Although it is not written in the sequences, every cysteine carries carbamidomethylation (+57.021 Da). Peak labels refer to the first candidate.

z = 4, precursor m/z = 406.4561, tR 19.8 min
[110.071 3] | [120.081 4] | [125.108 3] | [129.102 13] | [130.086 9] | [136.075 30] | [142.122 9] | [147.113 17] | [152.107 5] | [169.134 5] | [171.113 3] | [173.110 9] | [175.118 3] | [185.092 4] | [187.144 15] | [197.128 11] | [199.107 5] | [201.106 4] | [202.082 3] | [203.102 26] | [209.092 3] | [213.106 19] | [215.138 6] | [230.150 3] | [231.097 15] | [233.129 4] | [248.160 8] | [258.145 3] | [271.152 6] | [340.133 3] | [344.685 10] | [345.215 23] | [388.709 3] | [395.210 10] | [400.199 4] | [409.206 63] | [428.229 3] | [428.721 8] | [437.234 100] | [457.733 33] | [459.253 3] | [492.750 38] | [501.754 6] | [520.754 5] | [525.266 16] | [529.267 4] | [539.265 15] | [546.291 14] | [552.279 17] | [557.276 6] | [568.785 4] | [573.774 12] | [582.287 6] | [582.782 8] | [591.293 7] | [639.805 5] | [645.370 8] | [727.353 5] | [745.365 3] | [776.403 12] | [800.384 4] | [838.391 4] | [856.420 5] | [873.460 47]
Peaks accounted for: 147.11 y1 +K | 248.16 y2 +T | 345.22 y3 +P | 173.11 y3++ | 459.25 y4 +N | 546.29 y5 +S | 271.15 b3 +RGG | 344.69 b6++ +NRF | 409.21 b7++ +E | 457.73 b8++ +P | 539.27 b9++ +Y | 582.78 b10++ +S | 639.81 b11++ +N | 129.10 y1-H2O | 130.09 y1-NH3 | 230.15 y2-H2O | 529.27 y5-NH3 | 800.38 b7-NH3 | 400.20 b7-H2O++ | 573.77 b10-H2O++ | 120.08 F immonium | 136.08 Y immonium
Possible sequences:
#1 RGGNRFEPYSNPTK (99%)
PTMs: none
Formula: C70H107N23O22
Intensity explained: 39%
Cleavages seen: 9 of 13
Organism: Mus musculus
Observed mass: 1621.795 Da
Residues whose order the peaks leave open: R1-G3, N4-F6

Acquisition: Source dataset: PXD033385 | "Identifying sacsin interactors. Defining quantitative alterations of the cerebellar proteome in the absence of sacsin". The study's record names Homo sapiens and Mus musculus. Experimental condition: strain: C57BL/6; material: cerebellum; genotype: wild type; extract: whole tissue lysate (8 M urea); method: Orbitrap Exploris 480. Digest: trypsin. Fragmentation used: HCD.